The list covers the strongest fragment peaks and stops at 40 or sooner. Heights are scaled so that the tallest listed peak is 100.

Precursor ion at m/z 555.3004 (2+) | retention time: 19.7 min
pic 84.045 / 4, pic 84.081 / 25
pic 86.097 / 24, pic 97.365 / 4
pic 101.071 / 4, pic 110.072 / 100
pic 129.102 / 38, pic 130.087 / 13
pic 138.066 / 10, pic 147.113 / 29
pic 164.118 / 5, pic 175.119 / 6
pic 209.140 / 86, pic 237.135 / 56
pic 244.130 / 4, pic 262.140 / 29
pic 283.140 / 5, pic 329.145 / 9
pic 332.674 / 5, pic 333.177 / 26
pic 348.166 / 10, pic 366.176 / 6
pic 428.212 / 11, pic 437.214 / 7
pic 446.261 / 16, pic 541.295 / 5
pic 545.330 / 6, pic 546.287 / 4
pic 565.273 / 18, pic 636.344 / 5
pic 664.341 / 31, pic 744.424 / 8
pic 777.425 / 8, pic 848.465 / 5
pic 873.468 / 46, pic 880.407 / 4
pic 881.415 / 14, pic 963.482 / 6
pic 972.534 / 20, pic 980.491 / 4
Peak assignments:
  147.113 y1
  262.140 y2
  333.177 y3
  446.261 y4
  545.330 y5
  744.424 y7
  873.468 y8
  972.534 y9
  237.135 b2
  366.176 b3
  437.214 b4
  565.273 b5
  283.140 b5(2+)
  664.341 b6
  332.674 b6(2+)
  777.425 b7
  848.465 b8
  963.482 b9
  129.102 y1-H2O
  130.087 y1-NH3
  244.130 y2-H2O
  348.166 b3-H2O
  209.140 a2
  636.344 a6
  329.145 internal-EAQ
  428.212 internal-VEAQ
  84.045 Imm-E-H2O
  84.081 Imm-K-NH3
  86.097 Imm-L/I
  101.071 Imm-Q
  110.072 Imm-H
Best candidate: HVEAQVLADK
Probability correct: 0.99
Other contenders: none
Molecular formula: C48H80N14O16
Calculated mass: 1108.5877 Da
Mass error: -1.3 ppm
Matched intensity: 92%
Backbone bonds with an ion: 9 of 9
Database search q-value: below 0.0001
Source protein: Biotin carboxyl carrier protein / biotin carboxylase (Pden_0323, A1AYU3)
Taxon: Paracoccus denitrificans
Measured neutral mass: 1108.586 Da

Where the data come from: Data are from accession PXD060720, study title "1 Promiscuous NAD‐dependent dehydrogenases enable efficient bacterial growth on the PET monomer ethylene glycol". The material is from Paracoccus denitrificans SD1. Sample details: material: cells. Digestion enzyme: trypsin. Recorded with HCD fragmentation (instrument: Orbitrap Exploris 480).